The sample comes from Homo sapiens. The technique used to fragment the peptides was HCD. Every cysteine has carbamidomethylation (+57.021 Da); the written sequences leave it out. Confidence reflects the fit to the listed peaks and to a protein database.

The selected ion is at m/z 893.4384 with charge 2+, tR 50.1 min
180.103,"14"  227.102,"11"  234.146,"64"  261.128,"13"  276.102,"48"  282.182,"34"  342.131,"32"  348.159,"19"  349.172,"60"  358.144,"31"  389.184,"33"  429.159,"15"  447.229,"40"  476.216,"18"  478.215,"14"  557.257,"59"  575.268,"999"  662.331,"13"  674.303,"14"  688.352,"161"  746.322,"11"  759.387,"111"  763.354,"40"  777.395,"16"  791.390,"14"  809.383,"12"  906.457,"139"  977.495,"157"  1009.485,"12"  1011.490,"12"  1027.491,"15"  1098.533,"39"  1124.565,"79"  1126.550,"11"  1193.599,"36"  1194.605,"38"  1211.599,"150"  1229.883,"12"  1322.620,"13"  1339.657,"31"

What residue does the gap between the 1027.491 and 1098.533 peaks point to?
A gap of 71.042 fits alanine (A), residue mass 71.037.

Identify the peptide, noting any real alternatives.
1. VSLM(ox)QSFAFALPEDSK, 0.99

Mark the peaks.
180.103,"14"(unknown)  227.102,"11"(int PE)  234.146,"64"(y2)  261.128,"13"(int LM(ox))  276.102,"48"(int M(ox)Q)  282.182,"34"(b3-H2O)  342.131,"32"(int PED)  348.159,"19"(int SLM(ox))  349.172,"60"(y3)  358.144,"31"(unknown)  389.184,"33"(int LM(ox)Q)  429.159,"15"(int PEDS)  447.229,"40"(b4)  476.216,"18"(int SLM(ox)Q)  478.215,"14"(y4)  557.257,"59"(y5-H2O)  575.268,"999"(y5)  662.331,"13"(unknown)  674.303,"14"(unknown)  688.352,"161"(y6)  746.322,"11"(unknown)  759.387,"111"(y7)  763.354,"40"(unknown)  777.395,"16"(unknown)  791.390,"14"(unknown)  809.383,"12"(b7)  906.457,"139"(y8)  977.495,"157"(y9)  1009.485,"12"(b9-H2O)  1011.490,"12"(unknown)  1027.491,"15"(b9)  1098.533,"39"(b10)  1124.565,"79"(y10)  1126.550,"11"(unknown)  1193.599,"36"(b11-H2O)  1194.605,"38"(b11-H2O+i)  1211.599,"150"(unknown)  1229.883,"12"(unknown)  1322.620,"13"(y12-NH3)  1339.657,"31"(y12)

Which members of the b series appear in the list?
b4, b7, b9 and b10.

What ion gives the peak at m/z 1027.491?
Ion: b9. m/z: 1027.491. Corresponds to the first 9 residues (VSLMQSFAF), charge 1+.